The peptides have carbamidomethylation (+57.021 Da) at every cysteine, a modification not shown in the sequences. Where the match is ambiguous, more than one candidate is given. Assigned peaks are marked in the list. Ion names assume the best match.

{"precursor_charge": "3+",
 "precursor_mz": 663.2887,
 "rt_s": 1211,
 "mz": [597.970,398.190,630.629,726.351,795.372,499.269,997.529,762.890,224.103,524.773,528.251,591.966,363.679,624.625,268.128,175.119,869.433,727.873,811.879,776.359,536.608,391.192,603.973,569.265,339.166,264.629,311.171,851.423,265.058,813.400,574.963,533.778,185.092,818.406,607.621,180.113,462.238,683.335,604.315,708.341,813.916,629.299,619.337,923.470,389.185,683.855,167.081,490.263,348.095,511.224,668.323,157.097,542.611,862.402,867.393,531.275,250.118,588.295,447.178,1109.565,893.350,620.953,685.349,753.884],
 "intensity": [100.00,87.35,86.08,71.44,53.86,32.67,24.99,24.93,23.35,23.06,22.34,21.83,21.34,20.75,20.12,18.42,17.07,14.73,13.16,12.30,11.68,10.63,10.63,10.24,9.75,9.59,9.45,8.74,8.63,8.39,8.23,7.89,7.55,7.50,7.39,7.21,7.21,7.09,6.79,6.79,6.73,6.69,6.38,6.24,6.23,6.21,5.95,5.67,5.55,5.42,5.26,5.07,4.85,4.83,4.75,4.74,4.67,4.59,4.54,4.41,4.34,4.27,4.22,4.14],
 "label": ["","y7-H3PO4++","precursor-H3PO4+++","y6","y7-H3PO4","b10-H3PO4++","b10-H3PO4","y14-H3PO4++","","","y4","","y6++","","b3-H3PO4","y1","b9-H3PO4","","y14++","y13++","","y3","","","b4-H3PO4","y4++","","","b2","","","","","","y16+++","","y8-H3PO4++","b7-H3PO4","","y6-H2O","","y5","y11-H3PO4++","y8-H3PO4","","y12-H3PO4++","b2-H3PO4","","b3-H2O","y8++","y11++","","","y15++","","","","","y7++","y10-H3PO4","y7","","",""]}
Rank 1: S[Phospho]PTASEKSVKS[Phospho]PTHSER
Chance of being right: 0.99
Molecular formula: C75H128N24O35P2; Calculated monoisotopic mass: 1986.8449 Da; Error: -0.3 ppm; Intensity explained: 63%; Cleavages seen: 12 of 16; Precursor neutral mass: 1986.844 Da; Order taken from the database: S5-E6, K7-V9, S15-E16

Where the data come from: The study's record names Homo sapiens and Doryteuthis pealeii. The proteins had been digested by trypsin. These are HCD spectra acquired on Orbitrap Exploris 480.